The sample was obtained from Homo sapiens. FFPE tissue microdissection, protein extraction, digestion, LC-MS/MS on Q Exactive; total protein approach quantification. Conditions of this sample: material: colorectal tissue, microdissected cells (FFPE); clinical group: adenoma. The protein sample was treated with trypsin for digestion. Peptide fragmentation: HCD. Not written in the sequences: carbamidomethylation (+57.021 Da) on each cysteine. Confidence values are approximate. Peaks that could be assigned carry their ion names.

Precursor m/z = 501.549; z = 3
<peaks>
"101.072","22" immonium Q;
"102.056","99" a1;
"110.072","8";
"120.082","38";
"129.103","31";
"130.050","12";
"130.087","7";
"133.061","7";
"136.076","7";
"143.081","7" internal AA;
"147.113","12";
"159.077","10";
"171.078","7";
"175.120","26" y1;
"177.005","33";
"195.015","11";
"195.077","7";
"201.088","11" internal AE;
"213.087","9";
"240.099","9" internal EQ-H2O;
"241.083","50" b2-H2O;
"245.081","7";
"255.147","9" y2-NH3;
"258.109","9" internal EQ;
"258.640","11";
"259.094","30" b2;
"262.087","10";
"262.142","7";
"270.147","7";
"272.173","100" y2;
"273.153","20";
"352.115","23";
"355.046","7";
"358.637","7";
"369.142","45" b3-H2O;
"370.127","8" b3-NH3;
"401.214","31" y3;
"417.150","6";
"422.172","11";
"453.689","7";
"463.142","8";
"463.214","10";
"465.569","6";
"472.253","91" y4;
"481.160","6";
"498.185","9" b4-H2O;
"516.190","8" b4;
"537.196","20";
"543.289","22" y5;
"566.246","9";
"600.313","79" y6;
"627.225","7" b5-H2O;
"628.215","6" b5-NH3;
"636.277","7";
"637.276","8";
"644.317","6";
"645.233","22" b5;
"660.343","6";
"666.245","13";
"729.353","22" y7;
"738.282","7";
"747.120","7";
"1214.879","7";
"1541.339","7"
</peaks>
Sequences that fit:
1) EEQEEEEGAAEPR (0.99)
PTMs: none
Explained intensity: 62%
Bond coverage: 10 of 12
Observed mass: 1501.625 Da
Order taken from the database: Q3-E4